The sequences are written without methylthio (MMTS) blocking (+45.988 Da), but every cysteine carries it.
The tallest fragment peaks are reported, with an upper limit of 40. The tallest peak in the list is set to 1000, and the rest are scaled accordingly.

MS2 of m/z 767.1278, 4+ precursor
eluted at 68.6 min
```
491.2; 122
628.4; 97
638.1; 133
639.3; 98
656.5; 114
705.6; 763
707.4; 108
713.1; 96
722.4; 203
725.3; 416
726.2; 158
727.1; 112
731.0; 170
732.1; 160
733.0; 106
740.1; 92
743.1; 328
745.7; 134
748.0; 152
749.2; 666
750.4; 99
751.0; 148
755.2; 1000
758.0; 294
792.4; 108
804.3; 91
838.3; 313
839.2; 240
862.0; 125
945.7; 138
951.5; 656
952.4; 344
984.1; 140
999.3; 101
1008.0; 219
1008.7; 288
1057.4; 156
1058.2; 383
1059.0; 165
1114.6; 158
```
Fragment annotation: y6 = 725.3; y7 = 838.3; y8 = 951.5; b7 = 804.3; b13²⁺ = 743.1; b18²⁺ = 1008.0; y4 or b4 = 491.2; b14²⁺ or y21³⁺ = 792.4; y6 M+1 = 726.2; y8 M+1 = 952.4
Match: VLYDAEISQIHQSVTDTNVILSM[Oxidation]DNSR with an M+1 precursor
Estimated probability: 90%
Modifications: oxidation on M23
Molecular formula: C129H210N36O48S
Explained intensity: 29%
Cleavages seen: 6 of 26
From protein: Keratin, type II cytoskeletal 2 epidermal (KRT2, P35908)
Position in protein: 315-341
Neutral mass: 3064.482 Da (M+1 peak)
Order not fixed by the main ion series: V1-I7, S8-S13, V14-N18, S22-R27

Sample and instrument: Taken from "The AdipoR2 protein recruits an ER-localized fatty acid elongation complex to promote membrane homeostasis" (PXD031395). Species listed for the study: Caenorhabditis elegans and Homo sapiens. Sample details: material: whole worms; genotype: HA::PAQR-2 (endogenous tag); extract: anti-HA immunoprecipitate; method: Orbitrap Fusion, CID ion trap. Protein digestion was performed with trypsin. Fragmentation: CID. Fragments were measured at unit resolution, so match them within 0.5 m/z.